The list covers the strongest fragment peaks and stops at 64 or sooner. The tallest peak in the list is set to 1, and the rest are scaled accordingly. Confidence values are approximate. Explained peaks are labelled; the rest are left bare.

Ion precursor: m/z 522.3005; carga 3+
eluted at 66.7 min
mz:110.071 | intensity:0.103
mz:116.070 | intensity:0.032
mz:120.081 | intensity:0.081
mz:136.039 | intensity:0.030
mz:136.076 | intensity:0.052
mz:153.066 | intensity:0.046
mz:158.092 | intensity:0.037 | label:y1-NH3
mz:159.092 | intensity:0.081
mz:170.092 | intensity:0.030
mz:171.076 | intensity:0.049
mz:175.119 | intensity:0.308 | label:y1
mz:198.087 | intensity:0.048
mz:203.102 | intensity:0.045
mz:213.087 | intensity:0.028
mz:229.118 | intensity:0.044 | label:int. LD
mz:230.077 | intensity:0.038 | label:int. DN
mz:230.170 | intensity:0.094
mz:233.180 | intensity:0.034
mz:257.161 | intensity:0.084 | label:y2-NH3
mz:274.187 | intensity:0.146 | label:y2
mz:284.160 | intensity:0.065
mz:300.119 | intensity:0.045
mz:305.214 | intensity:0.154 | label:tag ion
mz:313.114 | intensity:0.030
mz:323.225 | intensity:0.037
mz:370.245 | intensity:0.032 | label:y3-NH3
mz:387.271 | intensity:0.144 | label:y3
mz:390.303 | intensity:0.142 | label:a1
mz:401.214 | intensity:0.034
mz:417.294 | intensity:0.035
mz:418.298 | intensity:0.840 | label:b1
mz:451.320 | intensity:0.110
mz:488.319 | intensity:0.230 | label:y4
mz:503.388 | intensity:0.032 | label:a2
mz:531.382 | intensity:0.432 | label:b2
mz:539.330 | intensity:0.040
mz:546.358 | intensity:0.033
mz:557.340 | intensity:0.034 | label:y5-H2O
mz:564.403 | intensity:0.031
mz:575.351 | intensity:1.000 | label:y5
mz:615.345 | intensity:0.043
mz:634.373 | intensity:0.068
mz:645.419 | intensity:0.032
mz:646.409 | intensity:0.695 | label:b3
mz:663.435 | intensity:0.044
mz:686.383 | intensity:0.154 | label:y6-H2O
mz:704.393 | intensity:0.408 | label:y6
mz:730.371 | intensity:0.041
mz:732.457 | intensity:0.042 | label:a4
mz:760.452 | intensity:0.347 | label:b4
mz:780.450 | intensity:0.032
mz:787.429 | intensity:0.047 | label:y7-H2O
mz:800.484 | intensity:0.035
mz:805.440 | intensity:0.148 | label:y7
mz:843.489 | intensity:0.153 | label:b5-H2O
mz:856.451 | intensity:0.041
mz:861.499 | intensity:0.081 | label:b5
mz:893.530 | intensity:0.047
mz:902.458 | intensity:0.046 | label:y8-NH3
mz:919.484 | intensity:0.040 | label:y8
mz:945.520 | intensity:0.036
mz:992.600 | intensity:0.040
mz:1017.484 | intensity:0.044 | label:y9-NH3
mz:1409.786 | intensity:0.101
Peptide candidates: {"[TMTpro]-LLDNTESTLVR": "very high"}
Explained intensity: 77%
Bonds covered: 10 of 10
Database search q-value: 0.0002
Source protein: Laminin subunit alpha-5 (Lama5, F1MAN8)
Taxon: Rattus norvegicus
Observed mass: 1563.880 Da

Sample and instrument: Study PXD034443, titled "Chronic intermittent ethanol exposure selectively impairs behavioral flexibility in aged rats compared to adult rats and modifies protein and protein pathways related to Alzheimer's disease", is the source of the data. Sample species: Rattus norvegicus. Experimental condition: material: hippocampus; time: young adult (8 weeks old at start); tmt mix: ethanol gavage and water gavage rats; fraction: 24. Protein cleavage by trypsin. Acquired on Q Exactive HF.